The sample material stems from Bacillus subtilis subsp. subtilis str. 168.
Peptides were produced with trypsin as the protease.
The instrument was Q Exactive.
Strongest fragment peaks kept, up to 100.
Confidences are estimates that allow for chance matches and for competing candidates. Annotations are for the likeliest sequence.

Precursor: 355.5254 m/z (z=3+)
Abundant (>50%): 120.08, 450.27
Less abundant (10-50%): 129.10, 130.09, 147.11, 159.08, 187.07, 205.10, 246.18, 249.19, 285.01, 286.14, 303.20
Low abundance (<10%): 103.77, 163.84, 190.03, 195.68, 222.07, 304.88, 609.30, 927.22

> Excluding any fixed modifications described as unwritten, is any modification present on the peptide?
None to report.

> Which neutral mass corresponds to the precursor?
1063.554 Da, the result of (m/z minus 1.00728) times 3.

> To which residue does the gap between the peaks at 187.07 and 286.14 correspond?
The residue mass of valine (V) is 99.07, which matches the gap of 99.07.

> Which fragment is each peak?
147.11 -> y1 +K | 246.18 -> y2 +V | 303.20 -> y3 +G | 450.27 -> y4 +F | 187.07 -> b2 +DA | 286.14 -> b3 +V | 129.10 -> y1-H2O | 130.09 -> y1-NH3 | 159.08 -> a2 | 205.10 -> int(FG) | 120.08 -> imm(F)

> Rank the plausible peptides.
DAVESIFGVK
Conf.: 99%

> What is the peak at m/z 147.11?
m/z 147.11, ion y1, the last residue (K), charge 1+.

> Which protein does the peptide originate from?
Large ribosomal subunit protein uL23 (rplW, P42924), residues 41 to 50.